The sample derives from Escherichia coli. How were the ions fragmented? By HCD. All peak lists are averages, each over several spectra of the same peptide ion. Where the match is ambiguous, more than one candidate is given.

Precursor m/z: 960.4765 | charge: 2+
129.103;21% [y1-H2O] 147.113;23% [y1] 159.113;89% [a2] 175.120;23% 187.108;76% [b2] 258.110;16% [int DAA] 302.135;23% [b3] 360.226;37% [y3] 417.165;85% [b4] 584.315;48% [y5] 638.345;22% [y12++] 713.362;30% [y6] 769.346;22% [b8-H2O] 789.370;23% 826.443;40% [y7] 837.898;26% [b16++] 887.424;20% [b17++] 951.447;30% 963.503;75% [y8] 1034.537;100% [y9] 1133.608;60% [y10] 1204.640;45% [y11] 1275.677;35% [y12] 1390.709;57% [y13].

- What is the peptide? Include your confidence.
  SVDDIDAAVAHLESHNVK - 99%

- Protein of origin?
  Uncharacterized protein YaeR (yaeR, P52096), residues 82 to 99.

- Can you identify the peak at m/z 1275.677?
  It is y12 at m/z 1275.677: the last 12 residues (AAVAHLESHNVK), charge 1+.

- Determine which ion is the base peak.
  The signal at m/z 1034.537 corresponds to y9, namely the last 9 residues (AHLESHNVK), charge 1+.

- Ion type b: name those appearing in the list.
  b2, b3, b4, b16 and b17.